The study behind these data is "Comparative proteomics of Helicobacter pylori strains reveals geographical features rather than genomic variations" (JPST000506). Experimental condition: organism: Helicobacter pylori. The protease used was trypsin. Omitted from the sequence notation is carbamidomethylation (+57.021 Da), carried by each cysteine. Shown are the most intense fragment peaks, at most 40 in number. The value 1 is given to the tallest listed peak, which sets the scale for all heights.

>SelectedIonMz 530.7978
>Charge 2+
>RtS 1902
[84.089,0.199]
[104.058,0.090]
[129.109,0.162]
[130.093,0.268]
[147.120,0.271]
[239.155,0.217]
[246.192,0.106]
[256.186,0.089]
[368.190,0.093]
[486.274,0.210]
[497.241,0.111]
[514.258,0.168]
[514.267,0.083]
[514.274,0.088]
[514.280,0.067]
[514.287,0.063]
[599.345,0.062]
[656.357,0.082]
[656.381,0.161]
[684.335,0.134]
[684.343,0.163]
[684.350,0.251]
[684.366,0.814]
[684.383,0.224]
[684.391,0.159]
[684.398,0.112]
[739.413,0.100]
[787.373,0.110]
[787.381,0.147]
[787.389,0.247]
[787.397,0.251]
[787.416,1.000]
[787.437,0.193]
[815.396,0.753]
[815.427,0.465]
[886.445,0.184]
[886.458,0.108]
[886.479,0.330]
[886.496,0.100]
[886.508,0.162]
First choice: VREELGMVK (90%)
Modifications: none
Chemical formula: C45H81N13O14S
Calculated mass: 1059.5747 Da
Precursor mass error: +6.0 ppm
Organism: Helicobacter pylori
Residues the ladder does not order: V1-E4, L5-G6, V8-K9
Peak labels: 368.19 [b3-NH3], 497.24 [b4-NH3], 514.26 [b4], 684.37 [b6], 787.40 [y7-H2O], 787.42 [a7], 815.40 [b7]